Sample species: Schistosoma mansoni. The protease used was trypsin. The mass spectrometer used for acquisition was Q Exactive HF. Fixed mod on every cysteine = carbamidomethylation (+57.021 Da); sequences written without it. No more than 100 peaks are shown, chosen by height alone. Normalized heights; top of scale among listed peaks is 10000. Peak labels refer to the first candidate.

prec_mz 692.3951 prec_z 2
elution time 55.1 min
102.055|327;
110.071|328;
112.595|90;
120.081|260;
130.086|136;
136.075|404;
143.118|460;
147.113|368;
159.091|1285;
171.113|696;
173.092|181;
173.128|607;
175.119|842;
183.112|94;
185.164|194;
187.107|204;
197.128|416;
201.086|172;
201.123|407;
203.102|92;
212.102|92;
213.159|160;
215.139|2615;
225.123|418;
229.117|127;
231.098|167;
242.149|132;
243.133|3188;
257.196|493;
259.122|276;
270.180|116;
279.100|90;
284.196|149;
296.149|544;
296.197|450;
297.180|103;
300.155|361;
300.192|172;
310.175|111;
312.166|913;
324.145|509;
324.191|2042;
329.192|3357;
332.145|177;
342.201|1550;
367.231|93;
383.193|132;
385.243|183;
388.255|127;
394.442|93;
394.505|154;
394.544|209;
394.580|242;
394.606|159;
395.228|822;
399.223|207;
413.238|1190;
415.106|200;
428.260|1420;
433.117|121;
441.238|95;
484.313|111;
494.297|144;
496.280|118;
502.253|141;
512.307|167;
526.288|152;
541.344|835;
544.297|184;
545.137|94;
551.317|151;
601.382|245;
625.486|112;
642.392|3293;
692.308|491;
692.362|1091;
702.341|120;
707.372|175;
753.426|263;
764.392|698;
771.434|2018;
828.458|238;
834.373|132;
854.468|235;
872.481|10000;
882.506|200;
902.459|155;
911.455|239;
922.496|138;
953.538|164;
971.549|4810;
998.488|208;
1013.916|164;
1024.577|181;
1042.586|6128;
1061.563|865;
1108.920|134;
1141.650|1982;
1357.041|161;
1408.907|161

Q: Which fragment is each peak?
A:
102.055: a1
143.118: internal-VA-CO
171.113: internal-VA
173.128: internal-VT-CO
175.119: y1
183.112: internal-VT-H2O
185.164: internal-LV-CO
197.128: internal-VP
201.123: internal-VT
203.102: internal-TE-CO
213.159: internal-LV
215.139: a2
225.123: b2-H2O
231.098: internal-TE
243.133: b2
270.180: internal-VAV
284.196: internal-LVA
312.166: y3-NH3
324.191: b3-H2O
329.192: y3
332.145: internal-TET
342.201: b3
367.231: internal-IVPG
385.243: a4
395.228: b4-H2O
413.238: b4
428.260: y4
484.313: a5
494.297: b5-H2O
512.307: b5
541.344: y5
642.392: y6
753.426: y7-H2O
771.434: y7
854.468: y8-H2O
872.481: y8
953.538: y9-H2O
971.549: y9
1024.577: y10-H2O
1042.586: y10
1141.650: y11

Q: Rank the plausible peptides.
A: ELVAVTETIVPGR - high, 99%

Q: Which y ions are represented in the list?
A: y1, y3, y4, y5, y6, y7, y8, y9, y10 and y11.

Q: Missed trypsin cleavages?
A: Zero missed sites.

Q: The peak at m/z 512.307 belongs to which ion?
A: What appears at m/z 512.307 is b5, namely the first 5 residues (ELVAV), charge 1+.

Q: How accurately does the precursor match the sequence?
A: theoretical_mz=692.3957; error=-0.9 ppm.